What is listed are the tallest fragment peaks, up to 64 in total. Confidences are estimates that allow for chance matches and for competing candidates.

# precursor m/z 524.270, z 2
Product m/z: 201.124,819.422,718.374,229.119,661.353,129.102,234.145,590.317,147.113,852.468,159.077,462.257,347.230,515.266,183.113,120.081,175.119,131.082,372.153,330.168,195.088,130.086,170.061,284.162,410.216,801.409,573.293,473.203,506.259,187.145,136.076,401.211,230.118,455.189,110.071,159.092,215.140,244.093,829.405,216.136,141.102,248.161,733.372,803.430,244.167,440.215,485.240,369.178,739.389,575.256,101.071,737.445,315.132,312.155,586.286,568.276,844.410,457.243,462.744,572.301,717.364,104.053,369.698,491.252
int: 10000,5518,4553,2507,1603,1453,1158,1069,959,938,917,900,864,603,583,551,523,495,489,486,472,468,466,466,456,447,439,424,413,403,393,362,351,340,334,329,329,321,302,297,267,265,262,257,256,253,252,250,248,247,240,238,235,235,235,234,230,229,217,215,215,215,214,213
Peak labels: 147.113 -> y1 +K; 234.145 -> y2 +S; 347.230 -> y3 +L; 462.257 -> y4 +N[+0.9840]; 590.317 -> y5 +Q; 661.353 -> y6 +A; 718.374 -> y7 +G; 819.422 -> y8 +T; 410.216 -> y8(2+); 229.119 -> b2 +DL; 330.168 -> b3 +T; 586.286 -> b6 +GAQ; 129.102 -> y1-H2O; 130.086 -> y1-NH3; 216.136 -> y2-H2O; 572.301 -> y5-H2O; 573.293 -> y5-NH3; 801.409 -> y8-H2O; 401.211 -> y8-H2O(2+); 312.155 -> b3-H2O; 369.178 -> b4-H2O; 440.215 -> b5-H2O; 568.276 -> b6-H2O; 201.124 -> a2; 515.266 -> precursor-H2O(2+); 131.082 -> TG-CO internal; 159.077 -> TG internal; 187.145 -> LT-CO internal; 215.140 -> LT internal; 244.093 -> QN[+0.9840] internal; 315.132 -> AQN[+0.9840] internal; 372.153 -> GAQN[+0.9840] internal; 101.071 -> immonium Q
Rank 1: DLTGAQN[+0.9840]LSK (very high, 99%)
Formula: C43H74N12O18; Matched intensity: 78%; Backbone bonds with an ion: 8 of 9; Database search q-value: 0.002; Precursor neutral mass: 1046.525 Da

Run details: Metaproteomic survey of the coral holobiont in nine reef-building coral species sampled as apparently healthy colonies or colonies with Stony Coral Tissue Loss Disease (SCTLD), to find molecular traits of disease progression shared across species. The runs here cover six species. The sample: organism: Pseudodiploria clivosa; material: coral nubbin (tissue with skeleton). Digestion enzyme: trypsin. Measurements were performed with Orbitrap Fusion Lumos as the instrument.